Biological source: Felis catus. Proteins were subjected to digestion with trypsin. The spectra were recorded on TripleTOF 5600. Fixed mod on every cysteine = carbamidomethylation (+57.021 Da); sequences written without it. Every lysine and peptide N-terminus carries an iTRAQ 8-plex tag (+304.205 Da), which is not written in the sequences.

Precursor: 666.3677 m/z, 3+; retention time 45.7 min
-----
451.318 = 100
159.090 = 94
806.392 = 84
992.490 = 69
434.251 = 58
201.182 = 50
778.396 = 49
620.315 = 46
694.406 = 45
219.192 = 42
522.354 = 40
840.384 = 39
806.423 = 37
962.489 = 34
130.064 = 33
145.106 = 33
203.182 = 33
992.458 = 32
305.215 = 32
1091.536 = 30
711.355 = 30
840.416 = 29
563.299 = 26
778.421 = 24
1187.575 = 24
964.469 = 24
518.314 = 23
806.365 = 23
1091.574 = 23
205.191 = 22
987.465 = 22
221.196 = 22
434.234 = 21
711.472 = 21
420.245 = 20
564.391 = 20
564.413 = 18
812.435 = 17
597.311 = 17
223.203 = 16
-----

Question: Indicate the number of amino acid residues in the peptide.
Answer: The peptide has 12 residues.

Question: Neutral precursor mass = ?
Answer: First m/z − 1.00728, then × 3: 1996.081 Da.

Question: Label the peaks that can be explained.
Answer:
* 451.32 = y1
* 522.35 = y2
* 694.41 = y4
* 434.25 = b1
* 563.30 = b2
* 620.32 = b3
* 806.39 = b4
* 992.49 = b5
* 1091.54 = b6
* 778.40 = a4
* 159.09 = immonium W

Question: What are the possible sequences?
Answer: EEGWWVVIGDAK (confident, 99%)

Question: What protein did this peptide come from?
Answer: U5 small nuclear ribonucleoprotein 200 kDa helicase (SNRNP200, A0ABI7YFE0), residues 2061 to 2072.

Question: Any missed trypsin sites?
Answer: The peptide contains none.

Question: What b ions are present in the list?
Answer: b1, b2, b3, b4, b5 and b6.